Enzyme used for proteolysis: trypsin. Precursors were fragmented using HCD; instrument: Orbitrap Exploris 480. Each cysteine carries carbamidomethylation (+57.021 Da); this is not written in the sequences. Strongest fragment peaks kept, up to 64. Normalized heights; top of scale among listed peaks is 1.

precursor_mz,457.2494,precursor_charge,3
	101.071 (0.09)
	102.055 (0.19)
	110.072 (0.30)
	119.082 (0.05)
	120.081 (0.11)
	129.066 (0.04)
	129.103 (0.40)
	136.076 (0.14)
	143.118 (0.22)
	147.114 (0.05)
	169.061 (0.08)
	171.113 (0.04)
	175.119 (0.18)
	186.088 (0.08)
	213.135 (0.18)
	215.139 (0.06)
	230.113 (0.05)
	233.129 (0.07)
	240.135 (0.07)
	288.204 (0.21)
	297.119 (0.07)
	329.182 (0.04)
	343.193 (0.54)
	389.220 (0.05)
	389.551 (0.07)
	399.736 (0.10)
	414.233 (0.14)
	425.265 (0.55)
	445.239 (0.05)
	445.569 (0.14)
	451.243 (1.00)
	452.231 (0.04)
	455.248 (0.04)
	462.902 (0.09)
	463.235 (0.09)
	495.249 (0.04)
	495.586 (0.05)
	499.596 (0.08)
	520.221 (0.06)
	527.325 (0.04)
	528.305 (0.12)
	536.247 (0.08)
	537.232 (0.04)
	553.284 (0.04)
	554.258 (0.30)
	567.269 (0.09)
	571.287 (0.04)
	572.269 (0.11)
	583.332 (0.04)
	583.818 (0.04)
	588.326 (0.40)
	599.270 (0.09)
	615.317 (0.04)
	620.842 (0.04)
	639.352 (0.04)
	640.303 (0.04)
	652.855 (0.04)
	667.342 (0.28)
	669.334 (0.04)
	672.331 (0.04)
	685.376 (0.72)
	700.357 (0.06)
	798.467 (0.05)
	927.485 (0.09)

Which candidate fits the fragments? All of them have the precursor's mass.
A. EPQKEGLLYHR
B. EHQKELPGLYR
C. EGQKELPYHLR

C; EGQKELPYHLR. Ion types: b and y; matched: 3 for A, 2 for B and 12 for C.

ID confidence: firm, 99%
Assigned peaks:
175.119: y1
288.204: y2
425.265: y3
213.135: y3++
588.326: y4
685.376: y5
343.193: y5++
798.467: y6
399.736: y6++
528.305: y8++
620.842: y10++
414.233: y10+++
572.269: b5
455.248: y7-H2O++
583.332: y9-H2O++
583.818: y9-NH3++
169.061: b2-H2O
297.119: b3-H2O
554.258: b5-H2O
667.342: b6-H2O
102.055: a1
451.243: precursor-H2O+++
186.088: internal GQ
101.071: imm Q
110.072: imm H
136.076: imm Y